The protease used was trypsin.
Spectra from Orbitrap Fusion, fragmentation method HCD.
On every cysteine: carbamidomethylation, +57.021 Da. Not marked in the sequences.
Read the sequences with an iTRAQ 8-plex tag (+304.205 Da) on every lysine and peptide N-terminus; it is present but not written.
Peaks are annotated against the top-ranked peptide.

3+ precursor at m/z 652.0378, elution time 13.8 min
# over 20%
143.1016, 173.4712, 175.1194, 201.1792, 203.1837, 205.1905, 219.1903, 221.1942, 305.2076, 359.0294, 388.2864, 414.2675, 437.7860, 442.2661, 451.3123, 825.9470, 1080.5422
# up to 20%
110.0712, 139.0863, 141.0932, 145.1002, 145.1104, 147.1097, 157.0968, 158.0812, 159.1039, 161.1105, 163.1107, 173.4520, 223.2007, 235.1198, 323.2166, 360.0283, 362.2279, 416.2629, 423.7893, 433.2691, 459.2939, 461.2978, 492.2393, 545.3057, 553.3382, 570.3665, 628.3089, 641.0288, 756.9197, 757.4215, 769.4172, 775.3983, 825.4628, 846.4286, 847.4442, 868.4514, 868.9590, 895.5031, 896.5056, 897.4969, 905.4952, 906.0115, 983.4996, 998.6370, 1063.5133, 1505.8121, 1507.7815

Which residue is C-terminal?
Arginine [R].

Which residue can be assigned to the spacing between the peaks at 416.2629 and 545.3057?
For a gap of 129.0428, the match is glutamate (E), with residue mass 129.0426.

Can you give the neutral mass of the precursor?
Mass (neutral) 1953.092 Da, computed as (m/z − 1.00728) × 3.

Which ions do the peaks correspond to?
- y1 +R, 175.1194
- y3 +QL, 416.2629
- y4 +E, 545.3057
- y6 +TE, 775.3983
- y7 +A, 846.4286
- y8 +H, 983.4996
- y8^2, 492.2393
- y9 +P, 1080.5422
- y10^2 +K, 756.9197
- b1 +H, 442.2661
- b2^2 +K, 437.7860
- y9-NH3, 1063.5133
- b9-NH3^2, 825.4628
- imm. H, 110.0712
- y10^2 13C, 757.4215

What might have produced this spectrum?
HKPHATEEQLR (confidence 99%)

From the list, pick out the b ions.
b1 and b2.

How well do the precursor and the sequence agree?
Compared with the calculated m/z (652.0408), the error amounts to -4.6 ppm.

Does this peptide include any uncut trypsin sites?
Zero.

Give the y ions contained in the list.
y1, y3, y4, y6, y7, y8, y9 and y10.